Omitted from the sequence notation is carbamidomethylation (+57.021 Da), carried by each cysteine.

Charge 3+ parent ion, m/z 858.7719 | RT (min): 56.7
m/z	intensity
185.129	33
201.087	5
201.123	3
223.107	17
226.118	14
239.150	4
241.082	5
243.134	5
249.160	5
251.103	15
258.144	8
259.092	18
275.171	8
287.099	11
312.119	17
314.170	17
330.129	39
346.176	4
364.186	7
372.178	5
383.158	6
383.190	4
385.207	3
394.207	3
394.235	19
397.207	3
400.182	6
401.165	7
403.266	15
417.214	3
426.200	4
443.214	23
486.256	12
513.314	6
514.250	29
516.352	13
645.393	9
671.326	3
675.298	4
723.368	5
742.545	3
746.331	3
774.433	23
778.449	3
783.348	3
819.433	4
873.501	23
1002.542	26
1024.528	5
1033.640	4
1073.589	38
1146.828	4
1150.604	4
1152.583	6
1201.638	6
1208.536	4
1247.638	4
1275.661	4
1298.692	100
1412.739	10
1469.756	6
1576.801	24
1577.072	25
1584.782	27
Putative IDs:
1. AIEEAISYLDGNPQAEVEELKQK (99%)
Modified residues: none
Explained intensity: 77%
Cleavages seen: 17 of 22
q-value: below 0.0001
Taxon: Schistosoma mansoni
Order not fixed by the main ion series: A1-I2, I6-L9, Q22-K23
Interpreted peaks: 185.129 -> b2 | 201.087 -> EA internal | 201.123 -> IS internal | 223.107 -> SY-CO internal | 226.118 -> PQ internal | 241.082 -> EE-H2O internal | 243.134 -> IE internal | 251.103 -> SY internal | 258.144 -> y2-NH3 | 259.092 -> EE internal | 275.171 -> y2 | 287.099 -> DGN internal | 312.119 -> EEA-H2O internal | 314.170 -> b3 | 330.129 -> EEA internal | 346.176 -> ISY-H2O internal | 364.186 -> ISY internal | 372.178 -> IEE internal | 400.182 -> LDGN internal | 403.266 -> y3 | 426.200 -> PQAE internal | 443.214 -> b4 | 486.256 -> a5 | 514.250 -> b5 | 516.352 -> y4 | 645.393 -> y5 | 774.433 -> y6 | 873.501 -> y7 | 1002.542 -> y8 | 1073.589 -> y9 | 1201.638 -> y10 | 1298.692 -> y11 | 1412.739 -> y12 | 1469.756 -> y13 | 1584.782 -> y14

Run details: The sample originates from Schistosoma mansoni. Sample conditions: material: esophageal fragment; time: adult, 45 days after mouse infection. The digesting enzyme was trypsin.